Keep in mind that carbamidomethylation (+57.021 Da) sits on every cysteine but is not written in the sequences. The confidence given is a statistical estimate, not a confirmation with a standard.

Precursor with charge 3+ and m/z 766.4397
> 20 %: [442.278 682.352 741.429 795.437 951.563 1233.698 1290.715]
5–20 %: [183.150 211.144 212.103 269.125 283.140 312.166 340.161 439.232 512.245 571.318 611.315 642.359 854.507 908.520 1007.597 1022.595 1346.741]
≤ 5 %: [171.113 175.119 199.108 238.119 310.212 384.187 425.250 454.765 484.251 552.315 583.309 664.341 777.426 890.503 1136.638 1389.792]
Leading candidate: PTGGAGAVALLVGPNAPIVAEPGLR
Confidence: confident
Lower-ranked matches: none close
Intensity explained: 96% | Bonds covered: 18 of 24 | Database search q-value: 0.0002
Assigned peaks: 175.119 y1; 442.278 y4; 571.318 y5; 642.359 y6; 741.429 y7; 854.507 y8; 951.563 y9; 1022.595 y10; 1136.638 y11; 1233.698 y12; 1290.715 y13; 1389.792 y14; 199.108 b2; 384.187 b5; 512.245 b7; 611.315 b8; 682.352 b9; 795.437 b10; 908.520 b11; 1007.597 b12; 1346.741 b16; 425.250 y4-NH3; 238.119 b3-H2O; 664.341 b9-H2O; 777.426 b10-H2O; 890.503 b11-H2O; 171.113 a2; 484.251 a7; 183.150 internal PI-CO; 211.144 internal PI; 212.103 internal PN; 269.125 internal GPN; 283.140 internal PNA; 310.212 internal PIV; 340.161 internal GPNA

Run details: Sample source (organism): Verticillium dahliae JR2. Mycelia grown 2 days in simulated xylem medium in light; GFP-trap pull-down; chloroform-methanol extraction; trypsin digestion with RapiGest; StageTip cleanup; LC-MS/MS on Q Exactive HF (HCD); MaxQuant/Perseus label-free analysis. Digest: trypsin. Instrument | Q Exactive HF. These are deconvoluted peaks, so an ion of higher charge, the precursor included, can appear at its 1+ m/z.